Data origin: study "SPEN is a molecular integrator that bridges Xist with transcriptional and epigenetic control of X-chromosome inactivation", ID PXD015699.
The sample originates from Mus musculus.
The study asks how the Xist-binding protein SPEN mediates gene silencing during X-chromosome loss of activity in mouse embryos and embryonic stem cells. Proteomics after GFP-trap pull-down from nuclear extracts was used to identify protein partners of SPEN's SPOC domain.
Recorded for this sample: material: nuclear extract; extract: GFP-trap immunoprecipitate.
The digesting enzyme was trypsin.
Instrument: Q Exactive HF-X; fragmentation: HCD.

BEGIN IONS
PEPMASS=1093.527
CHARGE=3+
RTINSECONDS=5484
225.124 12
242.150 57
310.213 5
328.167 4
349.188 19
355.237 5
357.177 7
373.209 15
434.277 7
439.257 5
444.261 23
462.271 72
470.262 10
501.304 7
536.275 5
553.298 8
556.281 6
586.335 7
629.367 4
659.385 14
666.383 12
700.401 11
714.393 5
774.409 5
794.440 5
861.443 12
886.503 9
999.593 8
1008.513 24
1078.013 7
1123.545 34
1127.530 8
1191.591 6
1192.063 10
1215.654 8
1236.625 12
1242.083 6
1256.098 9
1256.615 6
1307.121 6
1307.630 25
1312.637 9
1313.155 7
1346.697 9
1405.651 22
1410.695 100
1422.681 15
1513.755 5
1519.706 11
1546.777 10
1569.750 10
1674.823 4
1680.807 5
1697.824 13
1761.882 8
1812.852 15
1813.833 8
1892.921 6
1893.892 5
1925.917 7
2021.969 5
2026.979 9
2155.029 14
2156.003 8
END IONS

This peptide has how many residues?
Length: 29 residues.

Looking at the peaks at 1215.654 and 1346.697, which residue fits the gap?
The difference is 131.043, which corresponds to methionine (M), residue mass 131.040.

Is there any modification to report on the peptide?
No, there is none to report.

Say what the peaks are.
  373.209 y3 +PEK
  501.304 y4 +K
  629.367 y5 +Q
  700.401 y6 +A
  886.503 y8 +SV
  999.593 y9 +L
  1215.654 y11 +TD
  1346.697 y12 +M
  1546.777 y14 +AE
  1674.823 y15 +Q
  1761.882 y16 +S
  1892.921 y17 +M
  2021.969 y18 +E
  1127.530 y20 2+ +TM
  1192.063 y21 2+ +E
  1307.121 y23 2+ +MV
  242.150 b2 +LQ
  355.237 b3 +I
  470.262 b4 +D
  666.383 b6 +PV
  225.124 b2-NH3
  1008.513 b9-NH3
  357.177 int(QID)
  556.281 int(PVMVE)

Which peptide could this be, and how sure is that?
LQIDPVMVETMEMSQAEMTDLSVAQKPEK [near certain, 99%]

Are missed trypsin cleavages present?
No missed cleavages.

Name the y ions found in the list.
y3, y4, y5, y6, y8, y9, y11, y12, y14, y15, y16, y17, y18, y20, y21 and y23.